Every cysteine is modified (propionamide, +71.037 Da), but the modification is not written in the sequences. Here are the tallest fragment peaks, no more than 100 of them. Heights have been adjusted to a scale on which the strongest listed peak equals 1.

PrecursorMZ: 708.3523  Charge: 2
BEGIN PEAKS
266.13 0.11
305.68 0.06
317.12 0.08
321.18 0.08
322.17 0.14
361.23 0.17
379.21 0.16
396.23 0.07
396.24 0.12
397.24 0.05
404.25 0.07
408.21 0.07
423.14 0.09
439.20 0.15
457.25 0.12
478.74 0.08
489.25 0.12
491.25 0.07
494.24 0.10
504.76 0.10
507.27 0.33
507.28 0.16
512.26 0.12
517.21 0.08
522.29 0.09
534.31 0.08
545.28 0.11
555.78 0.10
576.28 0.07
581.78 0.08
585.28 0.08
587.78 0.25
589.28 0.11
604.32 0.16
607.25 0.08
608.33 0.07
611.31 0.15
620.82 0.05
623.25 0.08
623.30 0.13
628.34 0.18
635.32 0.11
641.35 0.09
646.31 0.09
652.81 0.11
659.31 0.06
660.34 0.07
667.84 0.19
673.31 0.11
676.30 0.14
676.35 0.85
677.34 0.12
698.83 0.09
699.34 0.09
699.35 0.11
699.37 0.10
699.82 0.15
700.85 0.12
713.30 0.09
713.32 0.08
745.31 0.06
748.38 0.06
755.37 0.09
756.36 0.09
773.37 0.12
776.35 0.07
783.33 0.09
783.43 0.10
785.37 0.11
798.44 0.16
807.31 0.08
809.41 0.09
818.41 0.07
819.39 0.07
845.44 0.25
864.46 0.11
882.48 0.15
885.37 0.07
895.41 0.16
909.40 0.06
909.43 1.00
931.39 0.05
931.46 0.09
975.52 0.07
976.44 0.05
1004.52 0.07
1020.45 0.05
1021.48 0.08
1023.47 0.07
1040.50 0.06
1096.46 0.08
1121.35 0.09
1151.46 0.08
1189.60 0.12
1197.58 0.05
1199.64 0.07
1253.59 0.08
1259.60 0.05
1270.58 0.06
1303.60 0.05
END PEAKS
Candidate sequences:
* IGAHQP(+15.99)GMSLSSSK - 50%
* IGAHQPGM(+15.99)SLSSSK - 50%
Same sequence; the site is what is uncertain.
Source protein: Septin-8 (SEPTIN8, Q92599) | Protein positions: 433-446 | Taxon: Homo sapiens | Observed mass: 1414.690 Da
Peak assignments, assuming the first: 266.13 (int GAH); 321.18 (y3); 379.21 (b4); 408.21 (y4); 439.20 (b9-H2O++); 489.25 (b5-H2O); 504.76 (b10++); 507.27 (b5); 587.78 (y11++); 608.33 (y6); 623.30 (y12++); 677.34 (b7); 699.35 (p-H2O++); 699.82 (p-NH3++); 895.41 (b9); 909.43 (y9); 1020.45 (y10-NH3)

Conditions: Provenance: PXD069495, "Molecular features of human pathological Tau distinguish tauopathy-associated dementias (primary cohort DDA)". The sample was taken from Homo sapiens. Recorded for this sample: material: cerebral cortex; clinical group: chronic traumatic encephalopathy; extract: sarkosyl-insoluble fraction. The proteins had been digested by trypsin. Source instrument: timsTOF Pro.